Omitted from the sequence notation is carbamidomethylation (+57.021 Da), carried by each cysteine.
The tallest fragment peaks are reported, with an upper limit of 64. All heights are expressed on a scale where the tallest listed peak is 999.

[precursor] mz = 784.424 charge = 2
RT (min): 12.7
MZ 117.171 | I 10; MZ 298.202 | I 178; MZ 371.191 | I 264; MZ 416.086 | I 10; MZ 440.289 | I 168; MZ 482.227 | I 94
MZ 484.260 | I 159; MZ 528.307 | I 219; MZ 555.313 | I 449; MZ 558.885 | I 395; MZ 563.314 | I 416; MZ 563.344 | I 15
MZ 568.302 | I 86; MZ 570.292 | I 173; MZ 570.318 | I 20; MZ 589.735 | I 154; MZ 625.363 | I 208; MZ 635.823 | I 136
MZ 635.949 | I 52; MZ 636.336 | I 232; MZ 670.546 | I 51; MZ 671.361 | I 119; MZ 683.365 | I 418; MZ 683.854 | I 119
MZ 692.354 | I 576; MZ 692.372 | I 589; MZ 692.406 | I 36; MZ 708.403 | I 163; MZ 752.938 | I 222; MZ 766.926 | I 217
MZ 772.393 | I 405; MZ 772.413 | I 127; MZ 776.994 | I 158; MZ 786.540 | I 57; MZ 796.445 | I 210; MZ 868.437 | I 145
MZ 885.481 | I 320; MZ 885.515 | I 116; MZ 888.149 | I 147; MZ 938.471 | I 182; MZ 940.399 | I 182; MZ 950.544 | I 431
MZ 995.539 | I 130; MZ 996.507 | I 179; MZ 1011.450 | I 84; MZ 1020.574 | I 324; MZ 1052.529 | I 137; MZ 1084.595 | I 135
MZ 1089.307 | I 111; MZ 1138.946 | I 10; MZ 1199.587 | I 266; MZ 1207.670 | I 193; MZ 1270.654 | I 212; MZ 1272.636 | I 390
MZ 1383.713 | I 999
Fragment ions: 625.363 -> y5; 772.393 -> y6 +M(+15.99); 885.481 -> y7 +I; 1084.595 -> y9 +AQ; 1199.587 -> y10 +D; 1270.654 -> y11 +A; 635.823 -> y11^2; 1383.713 -> y12 +L; 692.372 -> y12^2; 555.313 -> b6; 683.365 -> b7 +Q; 796.445 -> b8 +I; 708.403 -> y6-64; 868.437 -> y7-17; 995.539 -> y8-18; 996.507 -> y8-17; 1020.574 -> y9-64; 683.854 -> y12-17^2; 371.191 -> internal-LADA
Putative IDs:
1. ALLADAQIM(+15.99)LDHLK 0.99
Modified residues: oxidation on M9
Molecular formula: C69H118N18O21S
Calculated mass: 1566.8440 Da
Explained intensity: 49%
Bonds covered: 8 of 13
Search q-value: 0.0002
Taxon: Mus musculus
Order not fixed by the main ion series: A1-L2, L10-K14

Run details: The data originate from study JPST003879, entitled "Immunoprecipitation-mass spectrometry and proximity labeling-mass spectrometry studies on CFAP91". The origin of the sample is Mus musculus. The sample was digested using trypsin.